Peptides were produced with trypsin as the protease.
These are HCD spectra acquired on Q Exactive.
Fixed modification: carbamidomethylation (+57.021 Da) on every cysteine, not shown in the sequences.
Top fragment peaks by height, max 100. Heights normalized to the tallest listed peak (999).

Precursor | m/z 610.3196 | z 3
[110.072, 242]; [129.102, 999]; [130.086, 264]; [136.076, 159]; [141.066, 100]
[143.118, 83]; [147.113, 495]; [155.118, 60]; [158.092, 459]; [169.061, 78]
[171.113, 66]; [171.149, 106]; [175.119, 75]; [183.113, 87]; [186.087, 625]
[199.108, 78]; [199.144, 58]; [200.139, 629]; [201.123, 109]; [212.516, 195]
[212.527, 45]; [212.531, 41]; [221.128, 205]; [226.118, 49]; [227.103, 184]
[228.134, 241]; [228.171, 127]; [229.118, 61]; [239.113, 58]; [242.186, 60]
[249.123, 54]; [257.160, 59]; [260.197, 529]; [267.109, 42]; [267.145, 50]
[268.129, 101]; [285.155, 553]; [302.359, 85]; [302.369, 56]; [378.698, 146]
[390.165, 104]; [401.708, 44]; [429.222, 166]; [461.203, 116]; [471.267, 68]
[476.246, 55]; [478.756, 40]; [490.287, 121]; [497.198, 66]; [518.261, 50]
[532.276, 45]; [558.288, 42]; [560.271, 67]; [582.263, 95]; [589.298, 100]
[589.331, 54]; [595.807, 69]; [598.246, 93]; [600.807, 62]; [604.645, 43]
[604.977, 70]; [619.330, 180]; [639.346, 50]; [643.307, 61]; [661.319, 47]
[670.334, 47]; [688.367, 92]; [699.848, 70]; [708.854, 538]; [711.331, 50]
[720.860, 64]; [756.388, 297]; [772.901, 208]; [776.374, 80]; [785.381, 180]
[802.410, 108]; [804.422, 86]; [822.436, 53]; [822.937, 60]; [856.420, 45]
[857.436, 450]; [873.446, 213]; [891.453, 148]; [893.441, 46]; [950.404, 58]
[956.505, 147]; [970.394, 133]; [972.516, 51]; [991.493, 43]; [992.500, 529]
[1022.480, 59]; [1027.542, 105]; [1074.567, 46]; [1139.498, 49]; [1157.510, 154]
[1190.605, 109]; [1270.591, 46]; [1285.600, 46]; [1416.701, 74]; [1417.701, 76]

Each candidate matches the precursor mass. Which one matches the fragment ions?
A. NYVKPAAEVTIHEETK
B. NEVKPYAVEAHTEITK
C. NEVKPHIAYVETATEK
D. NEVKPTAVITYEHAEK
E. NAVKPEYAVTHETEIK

Pick E, NAVKPEYAVTHETEIK. Totals of matched b and y ions: 10 for A, 6 for B, 1 for C, 1 for D and 27 for E.

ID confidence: 0.99
What each peak is:
- 110.072: H immonium
- 129.102: y1-H2O
- 130.086: y1-NH3
- 136.076: Y immonium
- 143.118: internal AV-CO
- 147.113: y1
- 158.092: a2
- 169.061: b2-NH3
- 171.113: internal AV
- 183.113: internal VT-H2O
- 186.087: b2
- 199.108: internal PE-CO
- 201.123: internal VT
- 227.103: internal PE
- 228.171: internal VK
- 239.113: internal TH
- 242.186: y2-H2O
- 257.160: a3
- 260.197: y2
- 267.109: internal HE
- 267.145: b3-H2O
- 268.129: b3-NH3
- 285.155: b3
- 378.698: y6++
- 390.165: internal PEY
- 401.708: b7++
- 429.222: y7++
- 461.203: internal PEYA
- 478.756: y8++
- 490.287: y4
- 497.198: internal HETE
- 518.261: internal KPEY
- 560.271: internal PEYAV
- 595.807: y10++
- 604.645: p-NH3+++
- 604.977: p-NH3+++ isotope
- 619.330: y5
- 639.346: b6
- 661.319: internal PEYAVT
- 670.334: b12++
- 699.848: y12-H2O++
- 708.854: y12++
- 720.860: b13++
- 756.388: y6
- 772.901: y13++
- 776.374: b14-H2O++
- 785.381: b14++
- 802.410: b7
- 822.436: y14++
- 822.937: y14++ isotope
- 856.420: b8-NH3
- 857.436: y7
- 873.446: b8
- 956.505: y8
- 972.516: b9
- 1027.542: y9
- 1190.605: y10
- 1416.701: y12
- 1417.701: y12 isotope